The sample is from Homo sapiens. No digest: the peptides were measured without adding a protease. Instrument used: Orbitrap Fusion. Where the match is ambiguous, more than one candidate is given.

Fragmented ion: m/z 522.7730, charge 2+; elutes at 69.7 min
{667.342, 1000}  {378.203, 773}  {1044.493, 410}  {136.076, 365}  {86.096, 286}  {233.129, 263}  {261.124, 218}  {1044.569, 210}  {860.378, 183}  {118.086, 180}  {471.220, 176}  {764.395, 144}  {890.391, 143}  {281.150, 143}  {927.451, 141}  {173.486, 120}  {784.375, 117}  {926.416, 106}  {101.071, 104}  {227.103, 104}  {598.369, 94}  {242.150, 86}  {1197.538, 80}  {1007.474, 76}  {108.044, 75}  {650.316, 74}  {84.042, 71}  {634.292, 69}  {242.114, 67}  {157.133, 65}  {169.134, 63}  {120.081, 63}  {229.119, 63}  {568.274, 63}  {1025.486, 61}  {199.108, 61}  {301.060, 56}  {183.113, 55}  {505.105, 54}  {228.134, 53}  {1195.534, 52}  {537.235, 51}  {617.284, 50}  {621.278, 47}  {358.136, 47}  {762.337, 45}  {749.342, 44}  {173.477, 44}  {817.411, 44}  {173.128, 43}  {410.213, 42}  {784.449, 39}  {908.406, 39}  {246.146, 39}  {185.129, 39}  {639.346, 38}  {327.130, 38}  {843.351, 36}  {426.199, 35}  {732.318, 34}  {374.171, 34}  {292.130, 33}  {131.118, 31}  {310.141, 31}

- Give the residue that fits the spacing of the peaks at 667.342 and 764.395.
  The residue matching the gap of 97.053 is proline (P), residue mass 97.053.

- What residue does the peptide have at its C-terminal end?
  Valine (V).

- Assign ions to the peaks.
  y1 118.086
y2 281.150
y3 378.203
b2 242.150
b4 471.220
b5 568.274
b6 667.342
b7 764.395
b8 927.451
b6-NH3 650.316
a6 639.346
int PY-CO 233.129
int PY 261.124
int NDP 327.130
int QND 358.136
int NDPV 426.199
L/I immonium 86.096
Q immonium 101.071
Y immonium 136.076

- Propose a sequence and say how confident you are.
  IQNDPVPYV, 99%

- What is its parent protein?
  Transcription initiation factor TFIID subunit 2 (TAF2, Q6P1X5), residues 914 to 922.